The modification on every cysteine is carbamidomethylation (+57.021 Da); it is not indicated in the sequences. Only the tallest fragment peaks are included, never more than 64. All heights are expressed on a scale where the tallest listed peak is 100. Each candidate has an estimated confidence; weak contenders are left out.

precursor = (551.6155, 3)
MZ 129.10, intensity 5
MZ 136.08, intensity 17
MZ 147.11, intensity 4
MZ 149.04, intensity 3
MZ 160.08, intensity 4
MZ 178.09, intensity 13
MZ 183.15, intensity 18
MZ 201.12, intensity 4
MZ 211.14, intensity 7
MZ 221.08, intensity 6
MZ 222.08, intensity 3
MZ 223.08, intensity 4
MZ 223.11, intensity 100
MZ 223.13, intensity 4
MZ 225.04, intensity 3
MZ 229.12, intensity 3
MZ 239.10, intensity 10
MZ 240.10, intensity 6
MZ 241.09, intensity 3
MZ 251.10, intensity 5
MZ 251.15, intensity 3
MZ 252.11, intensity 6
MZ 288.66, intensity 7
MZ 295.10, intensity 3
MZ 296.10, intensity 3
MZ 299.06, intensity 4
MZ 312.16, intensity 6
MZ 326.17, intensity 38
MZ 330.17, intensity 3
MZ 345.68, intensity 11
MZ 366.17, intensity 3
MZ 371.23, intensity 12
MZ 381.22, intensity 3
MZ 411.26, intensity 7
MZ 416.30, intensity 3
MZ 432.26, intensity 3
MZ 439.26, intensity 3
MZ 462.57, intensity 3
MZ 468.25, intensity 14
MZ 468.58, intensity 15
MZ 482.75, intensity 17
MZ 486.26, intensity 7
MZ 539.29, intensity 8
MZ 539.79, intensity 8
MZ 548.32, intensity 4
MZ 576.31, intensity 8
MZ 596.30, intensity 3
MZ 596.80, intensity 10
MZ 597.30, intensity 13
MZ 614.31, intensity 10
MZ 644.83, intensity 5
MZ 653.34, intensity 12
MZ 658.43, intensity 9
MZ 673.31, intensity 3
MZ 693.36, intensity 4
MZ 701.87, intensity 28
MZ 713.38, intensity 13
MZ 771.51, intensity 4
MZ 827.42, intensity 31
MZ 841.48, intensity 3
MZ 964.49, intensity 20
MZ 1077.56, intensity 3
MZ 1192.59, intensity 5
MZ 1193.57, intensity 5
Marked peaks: 147.11 -> y1 +K; 827.42 -> y7; 964.49 -> y8 +H; 482.75 -> y8(2+); 1077.56 -> y9 +I; 539.29 -> y9(2+); 1192.59 -> y10 +D; 596.80 -> y10(2+); 653.34 -> y11(2+) +L; 701.87 -> y12(2+) +P; 468.25 -> y12(3+); 251.10 -> b2 +SY; 129.10 -> y1-18; 644.83 -> y11-17(2+); 693.36 -> y12-17(2+); 223.11 -> a2; 183.15 -> internal PL-28; 201.12 -> internal LD-28; 211.14 -> internal PL; 229.12 -> internal LD; 251.15 -> internal IH; 326.17 -> internal PLD; 366.17 -> internal DIH; 439.26 -> internal PLDI; 576.31 -> internal PLDIH; 136.08 -> immonium Y; 468.58 -> y12(3+) isotope; 539.79 -> y9(2+) isotope
Likeliest peptide: SYPLDIHSVQ[Deamidated]DHLK, probability 0.90
Modified residues: deamidation on Q10
Theoretical neutral mass: 1651.8206 Da
Precursor error: +2.5 ppm
Neutral mass: 1651.825 Da

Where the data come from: Enzyme: trypsin. Spectra were acquired by HCD fragmentation; the instrument was Q Exactive.